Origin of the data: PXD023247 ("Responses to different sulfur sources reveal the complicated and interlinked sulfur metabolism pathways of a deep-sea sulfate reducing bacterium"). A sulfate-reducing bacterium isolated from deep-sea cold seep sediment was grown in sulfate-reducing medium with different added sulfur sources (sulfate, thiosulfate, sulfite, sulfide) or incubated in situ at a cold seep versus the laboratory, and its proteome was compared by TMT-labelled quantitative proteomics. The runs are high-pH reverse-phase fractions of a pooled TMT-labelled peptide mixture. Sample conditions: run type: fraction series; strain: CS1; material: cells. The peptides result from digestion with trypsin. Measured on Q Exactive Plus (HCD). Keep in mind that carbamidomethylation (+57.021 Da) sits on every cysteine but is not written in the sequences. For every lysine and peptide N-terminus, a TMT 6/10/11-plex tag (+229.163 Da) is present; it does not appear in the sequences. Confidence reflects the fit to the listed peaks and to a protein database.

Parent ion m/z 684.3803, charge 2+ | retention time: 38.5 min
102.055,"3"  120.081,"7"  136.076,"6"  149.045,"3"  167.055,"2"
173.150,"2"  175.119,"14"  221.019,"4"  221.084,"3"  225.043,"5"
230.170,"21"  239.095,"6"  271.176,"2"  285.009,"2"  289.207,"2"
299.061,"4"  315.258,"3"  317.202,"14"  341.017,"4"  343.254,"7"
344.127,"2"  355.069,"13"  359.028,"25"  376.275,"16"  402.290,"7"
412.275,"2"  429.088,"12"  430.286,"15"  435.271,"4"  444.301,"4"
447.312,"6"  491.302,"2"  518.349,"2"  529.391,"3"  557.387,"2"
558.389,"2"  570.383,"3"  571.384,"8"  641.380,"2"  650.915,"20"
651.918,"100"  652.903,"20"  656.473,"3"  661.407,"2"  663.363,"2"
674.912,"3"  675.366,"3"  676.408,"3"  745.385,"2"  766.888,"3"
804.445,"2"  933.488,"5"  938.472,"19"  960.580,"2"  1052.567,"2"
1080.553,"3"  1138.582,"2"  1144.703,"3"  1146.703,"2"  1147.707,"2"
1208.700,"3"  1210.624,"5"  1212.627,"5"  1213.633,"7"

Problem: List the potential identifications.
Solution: SIPGGYEFIR [0.99]

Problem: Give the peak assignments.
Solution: {"E immonium": 102.055, "F immonium": 120.081, "Y immonium": 136.076, "y1": 175.119, "cleaved tag": 230.170, "y2-NH3": 271.176, "a1": 289.207, "b1": 317.202, "a2": 402.290, "b2-H2O": 412.275, "b2": 430.286, "y3": 435.271, "b5": 641.380, "b6": 804.445, "b7": 933.488, "y8": 938.472, "a8": 1052.567, "b8": 1080.553}

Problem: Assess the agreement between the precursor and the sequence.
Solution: Referenced to the computed m/z of 684.3797, the error is +0.9 ppm.

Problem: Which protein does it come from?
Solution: Uncharacterized protein (E8L03_14040, A0ABX6NIK6), residues 5 to 14.

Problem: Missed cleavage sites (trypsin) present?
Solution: None present.

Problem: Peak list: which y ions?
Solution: y1, y3 and y8.